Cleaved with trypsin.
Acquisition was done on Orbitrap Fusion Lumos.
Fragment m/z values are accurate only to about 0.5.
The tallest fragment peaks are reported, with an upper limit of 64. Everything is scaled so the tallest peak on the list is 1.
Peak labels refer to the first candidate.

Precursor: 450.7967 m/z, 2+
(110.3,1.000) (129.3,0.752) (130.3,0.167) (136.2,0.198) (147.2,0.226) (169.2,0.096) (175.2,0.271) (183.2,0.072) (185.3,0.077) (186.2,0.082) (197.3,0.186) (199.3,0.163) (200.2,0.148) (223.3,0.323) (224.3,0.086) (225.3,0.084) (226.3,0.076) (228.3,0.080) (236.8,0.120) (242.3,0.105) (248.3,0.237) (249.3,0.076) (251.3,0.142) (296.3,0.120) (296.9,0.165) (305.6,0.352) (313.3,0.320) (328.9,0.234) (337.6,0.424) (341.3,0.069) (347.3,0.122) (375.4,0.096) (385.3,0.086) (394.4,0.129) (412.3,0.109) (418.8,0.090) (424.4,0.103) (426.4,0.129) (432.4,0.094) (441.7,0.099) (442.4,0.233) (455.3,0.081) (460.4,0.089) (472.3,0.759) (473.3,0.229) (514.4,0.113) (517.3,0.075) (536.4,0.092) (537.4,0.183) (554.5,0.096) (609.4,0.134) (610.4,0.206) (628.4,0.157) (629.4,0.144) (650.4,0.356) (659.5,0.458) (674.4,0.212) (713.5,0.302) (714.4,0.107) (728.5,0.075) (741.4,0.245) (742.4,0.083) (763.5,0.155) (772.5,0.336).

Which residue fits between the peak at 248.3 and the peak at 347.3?
The step is 99.0; valine (V) has residue mass 99.1 and matches it.

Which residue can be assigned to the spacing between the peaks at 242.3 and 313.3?
A residue mass of 71.0, that of alanine (A), matches the observed gap of 71.0.

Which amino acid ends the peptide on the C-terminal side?
K (lysine).

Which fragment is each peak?
  147.2 y1
  242.3 b2
  248.3 y2
  296.3 b3-NH3
  313.3 b3
  347.3 y3
  424.4 b4-NH3
  460.4 y4
  536.4 b5-H2O
  537.4 b5-NH3
  554.5 b5
  659.5 y6
  772.5 y7

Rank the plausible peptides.
KLAQLVTK
Assignment confidence: 0.99
Competing matches: none close